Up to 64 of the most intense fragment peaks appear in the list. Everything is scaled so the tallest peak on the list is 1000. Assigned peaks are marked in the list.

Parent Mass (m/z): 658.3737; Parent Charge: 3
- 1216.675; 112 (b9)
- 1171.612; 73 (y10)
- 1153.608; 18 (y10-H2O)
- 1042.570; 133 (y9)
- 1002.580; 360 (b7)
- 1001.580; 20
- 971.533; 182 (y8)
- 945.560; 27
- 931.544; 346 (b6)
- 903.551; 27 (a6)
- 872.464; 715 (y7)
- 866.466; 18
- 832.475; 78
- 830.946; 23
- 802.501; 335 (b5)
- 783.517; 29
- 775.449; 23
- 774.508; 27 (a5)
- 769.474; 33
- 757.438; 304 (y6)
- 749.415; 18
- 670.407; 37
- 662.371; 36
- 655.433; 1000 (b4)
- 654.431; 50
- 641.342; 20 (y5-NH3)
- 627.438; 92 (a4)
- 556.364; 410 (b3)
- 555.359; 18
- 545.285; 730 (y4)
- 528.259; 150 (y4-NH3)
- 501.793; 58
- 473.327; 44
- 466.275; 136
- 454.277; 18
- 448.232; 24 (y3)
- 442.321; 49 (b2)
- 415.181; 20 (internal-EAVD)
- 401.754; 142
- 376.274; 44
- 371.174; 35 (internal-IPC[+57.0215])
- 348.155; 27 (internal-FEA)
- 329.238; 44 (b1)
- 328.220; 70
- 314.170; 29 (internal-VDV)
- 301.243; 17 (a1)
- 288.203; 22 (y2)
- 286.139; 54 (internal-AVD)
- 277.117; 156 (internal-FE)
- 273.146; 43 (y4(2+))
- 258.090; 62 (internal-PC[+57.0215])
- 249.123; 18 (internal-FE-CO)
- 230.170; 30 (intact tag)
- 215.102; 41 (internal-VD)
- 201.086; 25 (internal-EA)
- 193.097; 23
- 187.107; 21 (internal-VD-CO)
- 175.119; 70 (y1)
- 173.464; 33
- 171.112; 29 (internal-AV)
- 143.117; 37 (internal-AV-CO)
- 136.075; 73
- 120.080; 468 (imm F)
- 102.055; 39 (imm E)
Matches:
- [+229.1629]-VLNVFEAVDVIPC[+57.0215]IR (high, 99%)
PTMs: a TMT 6/10/11-plex tag on the N-terminus and carbamidomethylation on C13; Chemical formula: C87[13C]4H150N21[15N]O24S; Calculated mass: 1972.1019 Da; Precursor error: -1.3 ppm; Backbone bonds with an ion: 13 of 14; Protein match: CBS domain-containing protein (CTHT_0028950, G0S7V5); Precursor neutral mass: 1972.099 Da

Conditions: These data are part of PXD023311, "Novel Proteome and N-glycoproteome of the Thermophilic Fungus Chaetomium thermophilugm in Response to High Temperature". Organism of origin: Thermochaetoides thermophila. Sample details: strain: CGMCC 3.17990; material: mycelium; medium: CCM medium; time: 3 days growth; temperature: 30, 50 and 55 °C mixed in one TMT set; fraction: 18. Proteins were proteolysed with trypsin. Acquisition details: instrument Q Exactive Plus, fragmentation HCD.